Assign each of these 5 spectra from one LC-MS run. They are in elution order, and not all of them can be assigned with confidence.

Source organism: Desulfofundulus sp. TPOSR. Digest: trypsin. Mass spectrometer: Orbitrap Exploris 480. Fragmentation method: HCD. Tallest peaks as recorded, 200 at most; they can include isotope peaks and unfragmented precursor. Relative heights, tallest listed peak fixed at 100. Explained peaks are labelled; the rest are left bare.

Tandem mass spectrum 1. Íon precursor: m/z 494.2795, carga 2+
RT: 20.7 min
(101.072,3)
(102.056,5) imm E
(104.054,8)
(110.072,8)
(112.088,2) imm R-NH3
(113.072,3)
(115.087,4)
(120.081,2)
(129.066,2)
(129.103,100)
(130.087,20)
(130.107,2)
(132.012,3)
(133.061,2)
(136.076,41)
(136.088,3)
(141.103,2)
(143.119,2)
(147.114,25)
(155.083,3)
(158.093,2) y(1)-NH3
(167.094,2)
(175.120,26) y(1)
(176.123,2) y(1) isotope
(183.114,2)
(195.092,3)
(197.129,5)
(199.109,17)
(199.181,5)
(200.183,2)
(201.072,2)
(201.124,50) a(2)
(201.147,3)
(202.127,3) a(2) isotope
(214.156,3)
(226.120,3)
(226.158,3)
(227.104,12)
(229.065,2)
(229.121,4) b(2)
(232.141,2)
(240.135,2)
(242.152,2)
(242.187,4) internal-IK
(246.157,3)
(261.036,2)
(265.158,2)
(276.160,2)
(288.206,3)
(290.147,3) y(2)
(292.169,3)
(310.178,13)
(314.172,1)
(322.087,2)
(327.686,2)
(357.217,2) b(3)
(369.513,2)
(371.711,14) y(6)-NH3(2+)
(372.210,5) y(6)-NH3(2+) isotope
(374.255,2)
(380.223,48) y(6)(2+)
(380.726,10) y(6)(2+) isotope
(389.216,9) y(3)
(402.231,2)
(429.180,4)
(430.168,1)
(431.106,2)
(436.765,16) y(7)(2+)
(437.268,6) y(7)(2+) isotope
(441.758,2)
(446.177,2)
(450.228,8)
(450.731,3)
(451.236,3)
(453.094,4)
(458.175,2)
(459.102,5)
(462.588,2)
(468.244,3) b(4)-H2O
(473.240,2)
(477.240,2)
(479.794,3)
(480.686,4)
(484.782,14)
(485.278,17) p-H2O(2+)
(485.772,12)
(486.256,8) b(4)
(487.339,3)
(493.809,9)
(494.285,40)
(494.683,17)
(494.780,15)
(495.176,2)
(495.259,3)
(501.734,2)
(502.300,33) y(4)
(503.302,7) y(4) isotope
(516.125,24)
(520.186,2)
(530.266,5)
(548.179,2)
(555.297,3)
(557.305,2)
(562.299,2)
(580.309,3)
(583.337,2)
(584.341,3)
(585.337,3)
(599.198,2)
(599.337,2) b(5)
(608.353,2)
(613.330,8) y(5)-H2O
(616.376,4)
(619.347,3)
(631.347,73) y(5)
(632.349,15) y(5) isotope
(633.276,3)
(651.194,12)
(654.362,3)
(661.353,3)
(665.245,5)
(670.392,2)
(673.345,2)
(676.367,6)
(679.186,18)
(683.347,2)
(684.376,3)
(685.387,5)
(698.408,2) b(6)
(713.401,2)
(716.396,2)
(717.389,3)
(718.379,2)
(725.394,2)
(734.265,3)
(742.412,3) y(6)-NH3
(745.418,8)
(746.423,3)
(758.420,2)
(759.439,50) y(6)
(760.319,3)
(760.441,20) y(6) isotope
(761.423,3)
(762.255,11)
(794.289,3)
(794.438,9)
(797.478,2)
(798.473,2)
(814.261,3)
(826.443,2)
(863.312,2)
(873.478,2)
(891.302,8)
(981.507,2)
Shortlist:
#1 DIKELVDR: secure, 99%
Calculated monoisotopic mass: 986.5397 Da
Share of listed intensity explained: 39%
Order not fixed by the main ion series: none

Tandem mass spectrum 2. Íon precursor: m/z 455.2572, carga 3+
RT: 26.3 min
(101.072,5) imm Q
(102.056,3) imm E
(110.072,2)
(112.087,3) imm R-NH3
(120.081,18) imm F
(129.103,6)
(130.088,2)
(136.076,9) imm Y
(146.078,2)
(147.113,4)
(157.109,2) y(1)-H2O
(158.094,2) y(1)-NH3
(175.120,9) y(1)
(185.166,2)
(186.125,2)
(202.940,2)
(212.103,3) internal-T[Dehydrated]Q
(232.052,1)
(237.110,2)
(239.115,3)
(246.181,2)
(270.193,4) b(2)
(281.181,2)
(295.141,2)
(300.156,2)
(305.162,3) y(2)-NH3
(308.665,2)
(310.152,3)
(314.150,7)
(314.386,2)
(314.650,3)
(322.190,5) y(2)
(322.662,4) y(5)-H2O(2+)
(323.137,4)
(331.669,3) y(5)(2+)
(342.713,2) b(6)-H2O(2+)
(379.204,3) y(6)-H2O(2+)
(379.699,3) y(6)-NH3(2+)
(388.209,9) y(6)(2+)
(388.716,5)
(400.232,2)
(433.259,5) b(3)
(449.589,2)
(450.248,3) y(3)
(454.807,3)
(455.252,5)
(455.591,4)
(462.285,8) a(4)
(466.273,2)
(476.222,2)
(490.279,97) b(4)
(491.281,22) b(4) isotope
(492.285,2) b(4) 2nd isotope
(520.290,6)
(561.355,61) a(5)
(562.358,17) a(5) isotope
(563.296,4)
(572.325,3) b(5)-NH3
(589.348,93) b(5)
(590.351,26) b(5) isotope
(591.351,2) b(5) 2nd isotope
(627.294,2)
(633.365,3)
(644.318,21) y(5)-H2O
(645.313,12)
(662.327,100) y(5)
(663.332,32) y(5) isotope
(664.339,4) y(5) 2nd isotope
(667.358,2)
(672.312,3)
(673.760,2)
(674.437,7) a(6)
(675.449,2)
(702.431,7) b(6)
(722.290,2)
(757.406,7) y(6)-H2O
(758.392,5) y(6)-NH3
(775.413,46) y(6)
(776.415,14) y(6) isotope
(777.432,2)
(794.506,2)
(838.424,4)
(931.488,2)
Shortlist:
#1 RIYGVLET[Dehydrated]QFR: uncertain, 60%
#2 RIYGVLE[Dehydrated]TQFR: outside chance, 30%

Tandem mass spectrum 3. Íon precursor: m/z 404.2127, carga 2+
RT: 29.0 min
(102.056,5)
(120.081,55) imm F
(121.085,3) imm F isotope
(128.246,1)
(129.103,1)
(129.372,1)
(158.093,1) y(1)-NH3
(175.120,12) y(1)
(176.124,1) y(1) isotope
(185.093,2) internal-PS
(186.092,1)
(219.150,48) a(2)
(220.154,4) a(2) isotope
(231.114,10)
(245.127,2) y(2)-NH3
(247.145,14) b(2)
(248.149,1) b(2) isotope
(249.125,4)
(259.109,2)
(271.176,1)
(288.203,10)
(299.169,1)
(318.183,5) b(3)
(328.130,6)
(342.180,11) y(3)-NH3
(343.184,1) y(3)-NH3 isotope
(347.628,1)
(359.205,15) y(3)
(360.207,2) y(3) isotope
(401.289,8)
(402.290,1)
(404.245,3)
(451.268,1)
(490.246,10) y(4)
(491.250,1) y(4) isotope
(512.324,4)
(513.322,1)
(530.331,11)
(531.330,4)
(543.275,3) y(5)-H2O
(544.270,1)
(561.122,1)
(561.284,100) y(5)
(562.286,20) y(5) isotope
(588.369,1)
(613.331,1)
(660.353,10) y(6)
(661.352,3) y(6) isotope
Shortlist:
#1 FVAMPSR: secure, 99%
Calculated monoisotopic mass: 806.4109 Da
Share of listed intensity explained: 79%
Order not fixed by the main ion series: P5-S6

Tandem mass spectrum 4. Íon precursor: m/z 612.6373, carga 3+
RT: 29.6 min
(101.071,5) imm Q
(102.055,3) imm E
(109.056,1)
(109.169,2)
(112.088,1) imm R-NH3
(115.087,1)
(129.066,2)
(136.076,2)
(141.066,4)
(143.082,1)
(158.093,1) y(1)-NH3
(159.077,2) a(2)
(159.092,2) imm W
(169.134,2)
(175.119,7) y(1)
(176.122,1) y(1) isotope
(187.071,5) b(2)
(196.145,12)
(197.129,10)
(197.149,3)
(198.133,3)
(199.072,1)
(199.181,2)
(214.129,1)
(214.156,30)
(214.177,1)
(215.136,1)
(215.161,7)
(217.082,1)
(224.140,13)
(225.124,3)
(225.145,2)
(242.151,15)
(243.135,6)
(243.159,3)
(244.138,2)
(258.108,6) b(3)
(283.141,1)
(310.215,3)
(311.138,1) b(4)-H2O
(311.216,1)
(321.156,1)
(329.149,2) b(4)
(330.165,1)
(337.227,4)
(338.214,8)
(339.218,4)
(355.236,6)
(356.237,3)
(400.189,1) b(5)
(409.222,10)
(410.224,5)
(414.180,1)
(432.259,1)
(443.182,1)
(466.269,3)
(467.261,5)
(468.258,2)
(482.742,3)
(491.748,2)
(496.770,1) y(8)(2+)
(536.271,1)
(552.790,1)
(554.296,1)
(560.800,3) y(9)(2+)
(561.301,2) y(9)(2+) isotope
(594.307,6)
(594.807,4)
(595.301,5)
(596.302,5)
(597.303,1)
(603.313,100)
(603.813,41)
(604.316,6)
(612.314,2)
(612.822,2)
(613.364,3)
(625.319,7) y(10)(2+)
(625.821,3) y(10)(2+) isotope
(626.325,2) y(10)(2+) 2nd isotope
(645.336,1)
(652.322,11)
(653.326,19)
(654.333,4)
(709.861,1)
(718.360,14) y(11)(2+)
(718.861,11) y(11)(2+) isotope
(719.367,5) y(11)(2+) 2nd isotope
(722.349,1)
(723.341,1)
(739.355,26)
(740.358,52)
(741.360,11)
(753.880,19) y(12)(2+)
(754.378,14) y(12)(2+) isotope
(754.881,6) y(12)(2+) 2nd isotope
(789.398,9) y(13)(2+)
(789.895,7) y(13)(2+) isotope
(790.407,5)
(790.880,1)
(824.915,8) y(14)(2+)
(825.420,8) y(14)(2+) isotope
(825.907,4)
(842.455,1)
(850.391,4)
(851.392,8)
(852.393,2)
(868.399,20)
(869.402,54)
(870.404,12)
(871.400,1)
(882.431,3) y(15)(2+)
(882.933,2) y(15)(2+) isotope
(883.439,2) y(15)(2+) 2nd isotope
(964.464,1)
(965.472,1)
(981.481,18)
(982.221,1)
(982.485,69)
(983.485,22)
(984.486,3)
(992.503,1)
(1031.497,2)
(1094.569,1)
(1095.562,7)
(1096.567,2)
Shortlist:
#1 ADAAAWEQFTVNEARR as its M+1 isotope: probable, 90%
Calculated monoisotopic mass: 1833.8758 Da
Share of listed intensity explained: 18%
Order not fixed by the main ion series: F9-R15

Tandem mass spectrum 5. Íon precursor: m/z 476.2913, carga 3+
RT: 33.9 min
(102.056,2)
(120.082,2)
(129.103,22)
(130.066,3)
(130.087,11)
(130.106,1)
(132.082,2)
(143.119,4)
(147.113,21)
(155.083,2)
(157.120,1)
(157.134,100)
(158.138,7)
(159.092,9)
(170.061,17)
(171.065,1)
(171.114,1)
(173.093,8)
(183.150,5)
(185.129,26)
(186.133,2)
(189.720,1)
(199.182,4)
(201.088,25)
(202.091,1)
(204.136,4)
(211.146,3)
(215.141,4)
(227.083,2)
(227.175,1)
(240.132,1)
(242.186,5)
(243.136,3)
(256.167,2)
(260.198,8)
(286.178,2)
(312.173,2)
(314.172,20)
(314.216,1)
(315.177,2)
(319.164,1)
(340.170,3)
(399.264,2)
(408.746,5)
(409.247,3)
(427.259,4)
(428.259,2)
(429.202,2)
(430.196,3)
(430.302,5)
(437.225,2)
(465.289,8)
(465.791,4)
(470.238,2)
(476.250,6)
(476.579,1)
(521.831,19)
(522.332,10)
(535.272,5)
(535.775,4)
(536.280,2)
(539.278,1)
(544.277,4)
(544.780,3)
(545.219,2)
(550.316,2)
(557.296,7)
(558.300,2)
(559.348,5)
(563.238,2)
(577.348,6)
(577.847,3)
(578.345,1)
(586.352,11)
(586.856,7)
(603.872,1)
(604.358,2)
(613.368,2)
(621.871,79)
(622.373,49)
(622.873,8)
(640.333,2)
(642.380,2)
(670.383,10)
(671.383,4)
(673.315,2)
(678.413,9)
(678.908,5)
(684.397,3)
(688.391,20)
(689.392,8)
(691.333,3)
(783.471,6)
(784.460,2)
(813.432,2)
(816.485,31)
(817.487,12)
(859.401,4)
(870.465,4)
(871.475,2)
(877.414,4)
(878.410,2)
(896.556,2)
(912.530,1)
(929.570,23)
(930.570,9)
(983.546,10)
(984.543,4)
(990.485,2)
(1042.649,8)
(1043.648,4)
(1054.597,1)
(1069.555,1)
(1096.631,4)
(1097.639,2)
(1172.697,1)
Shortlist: no confident match